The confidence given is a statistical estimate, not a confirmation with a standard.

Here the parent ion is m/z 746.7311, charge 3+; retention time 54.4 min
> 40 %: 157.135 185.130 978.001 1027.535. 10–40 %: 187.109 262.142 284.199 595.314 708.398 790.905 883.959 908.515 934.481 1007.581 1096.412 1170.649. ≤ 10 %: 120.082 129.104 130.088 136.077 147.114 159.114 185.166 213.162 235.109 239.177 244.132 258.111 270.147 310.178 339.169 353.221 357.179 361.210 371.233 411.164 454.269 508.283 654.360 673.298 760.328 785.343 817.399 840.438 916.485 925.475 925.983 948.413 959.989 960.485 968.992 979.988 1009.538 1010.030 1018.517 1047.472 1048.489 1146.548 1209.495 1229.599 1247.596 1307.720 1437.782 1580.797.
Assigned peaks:
  147.114 y1
  262.142 y2
  361.210 y3
  508.283 y4
  595.314 y5
  708.398 y6
  908.515 y8
  1007.581 y9
  1170.649 y10
  1307.720 y11
  654.360 y11(2+)
  1580.797 y14
  790.905 y14(2+)
  840.438 y15(2+)
  883.959 y16(2+)
  934.481 y17(2+)
  978.001 y18(2+)
  1027.535 y19(2+)
  185.130 b2
  284.199 b3
  371.233 b4
  129.104 y1-H2O
  130.088 y1-NH3
  244.132 y2-H2O
  925.475 y17-H2O(2+)
  968.992 y18-H2O(2+)
  1018.517 y19-H2O(2+)
  353.221 b4-H2O
  454.269 b5-H2O
  157.135 a2
  159.114 internal VS-CO
  185.166 internal IV-CO
  187.109 internal VS
  213.162 internal IV
  235.109 internal SF
  411.164 internal GSEH
  120.082 immonium F
  136.077 immonium Y
Best candidate: AIVSTSVGSEHYVSILSFVDK [confident]
PTMs: none; Formula: C101H160N24O33; Matched intensity: 84%; Bonds covered: 16 of 20; Precursor neutral mass: 2237.171 Da; Residues whose order the peaks leave open: A1-I2, G8-E10, S14-I15

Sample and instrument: Species of origin: Homo sapiens. The spectra were recorded with HCD fragmentation.